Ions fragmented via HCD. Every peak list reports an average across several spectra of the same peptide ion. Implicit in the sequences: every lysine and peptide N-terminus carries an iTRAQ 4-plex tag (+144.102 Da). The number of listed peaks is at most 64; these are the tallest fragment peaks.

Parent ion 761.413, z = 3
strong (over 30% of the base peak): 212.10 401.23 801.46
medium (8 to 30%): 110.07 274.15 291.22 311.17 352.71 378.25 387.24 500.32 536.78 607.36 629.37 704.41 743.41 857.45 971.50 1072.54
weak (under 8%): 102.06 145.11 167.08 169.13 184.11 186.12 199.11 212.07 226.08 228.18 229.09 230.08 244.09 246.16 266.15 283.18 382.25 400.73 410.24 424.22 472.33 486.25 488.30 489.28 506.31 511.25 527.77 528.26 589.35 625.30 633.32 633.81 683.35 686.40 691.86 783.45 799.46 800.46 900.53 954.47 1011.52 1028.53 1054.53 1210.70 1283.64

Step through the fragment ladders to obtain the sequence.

The precursor m/z of 761.413 at charge 3+ translates to a neutral mass of 2281.217 Da.

y ions in order from the C-terminus, measured from water plus a proton (19.018):
y1 291.22: +272.20 = K(+144.10)
y2 378.25: +87.03 = S
y3 506.31: +128.06 = Q
y4 607.36: +101.05 = T
y5 704.41: +97.05 = P
y6 801.46: +97.05 = P
y7 900.53: +99.07 = V
y(n) 1210.70: +310.17 = an unread stretch
Remaining mass between the last y ion and MH+: 1071.52 = an unread stretch

b series, N-terminal residue first, counted from a proton (1.007):
b1 274.15: +273.14 = E with the terminal +144.10
b2 387.24: +113.09 = L/I
b3 500.32: +113.08 = L/I
b4 629.37: +129.05 = E
b5 743.41: +114.04 = N
b6 857.45: +114.04 = N
b7 971.50: +114.05 = N
b8 1072.54: +101.04 = T
b10 1283.64: +211.10 = possibly N + P (order not shown)

Joining the ladders at b 1283.64 and y 900.53: 99.06 = V

These steps get as far as ELLENNNT[211.10 Da]VVPPTQSK, leaving the gaps open. Each L may be isoleucine.

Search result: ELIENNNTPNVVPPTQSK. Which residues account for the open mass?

PN weighs 211.096, for the gap of 211.10.
Its calculated mass is 2281.216 Da, and the precursor gives 2281.217.

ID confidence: 0.99
Fragment annotation: 102.06 = E immonium, 145.11 = tag ion, 184.11 = internal PN-28, 199.11 = internal TP, 212.10 = internal PN, 226.08 = internal EN-18, 229.09 = internal NN, 244.09 = internal EN, 246.16 = a1, 274.15 = b1, 291.22 = y1, 311.17 = internal PNV, 352.71 = y5^2+, 378.25 = y2, 387.24 = b2, 401.23 = y6^2+, 410.24 = internal PNVV, 424.22 = internal PPTQ, 472.33 = a3, 488.30 = y3-18, 489.28 = y3-17, 500.32 = b3, 506.31 = y3, 511.25 = internal PPTQS, 589.35 = y4-18, 607.36 = y4, 629.37 = b4, 686.40 = y5-18, 704.41 = y5, 743.41 = b5, 783.45 = y6-18, 801.46 = y6, 857.45 = b6, 900.53 = y7, 954.47 = b7-17, 971.50 = b7, 1054.53 = b8-18, 1072.54 = b8, 1210.70 = y10, 1283.64 = b10